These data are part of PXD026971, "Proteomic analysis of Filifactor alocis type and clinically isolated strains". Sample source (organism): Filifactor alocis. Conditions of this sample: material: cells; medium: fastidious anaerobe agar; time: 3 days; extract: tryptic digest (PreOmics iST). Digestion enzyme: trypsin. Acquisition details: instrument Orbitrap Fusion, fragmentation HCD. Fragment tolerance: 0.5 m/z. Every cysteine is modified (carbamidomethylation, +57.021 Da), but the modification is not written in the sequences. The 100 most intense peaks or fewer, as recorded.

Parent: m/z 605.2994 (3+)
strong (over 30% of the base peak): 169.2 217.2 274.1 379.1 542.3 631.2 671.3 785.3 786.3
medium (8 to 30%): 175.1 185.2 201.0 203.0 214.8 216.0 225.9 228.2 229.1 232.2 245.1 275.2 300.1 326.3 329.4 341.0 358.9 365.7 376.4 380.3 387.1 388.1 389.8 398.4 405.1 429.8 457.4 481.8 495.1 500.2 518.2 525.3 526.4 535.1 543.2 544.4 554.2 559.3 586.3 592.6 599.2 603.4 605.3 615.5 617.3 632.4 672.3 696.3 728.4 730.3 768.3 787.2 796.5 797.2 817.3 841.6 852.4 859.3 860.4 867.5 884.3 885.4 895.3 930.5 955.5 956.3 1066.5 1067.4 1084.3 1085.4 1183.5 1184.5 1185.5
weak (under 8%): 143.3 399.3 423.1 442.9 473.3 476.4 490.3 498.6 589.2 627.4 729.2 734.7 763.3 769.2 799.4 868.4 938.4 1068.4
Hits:
  LMSDAIVEAVNEYFGR	0.99
Mods: none; Formula: C80H124N20O26S; Precursor mass error: +2.6 ppm; Bond coverage: 12 of 15; Observed mass: 1812.876 Da; Residues the ladder does not order: L1-M2, S3-A5
Peak identities: 175.1: y(1), 217.2: a(2), 232.2: y(2), 245.1: b(2), 379.1: y(3), 442.9: y(7)^2+, 490.3: a(5), 518.2: b(5), 542.3: y(4), 543.2: y(4) 13C, 599.2: prec-H2O^3+, 631.2: b(6), 632.4: b(6) 13C, 671.3: y(5), 730.3: b(7), 768.3: y(6)-NH3, 769.2: y(6)-NH3 13C, 785.3: y(6), 786.3: y(6) 13C, 859.3: b(8), 884.3: y(7), 885.4: y(7) 13C, 930.5: b(9), 938.4: y(8)-NH3, 955.5: y(8), 956.3: y(8) 13C, 1183.5: y(10), 1184.5: y(10) 13C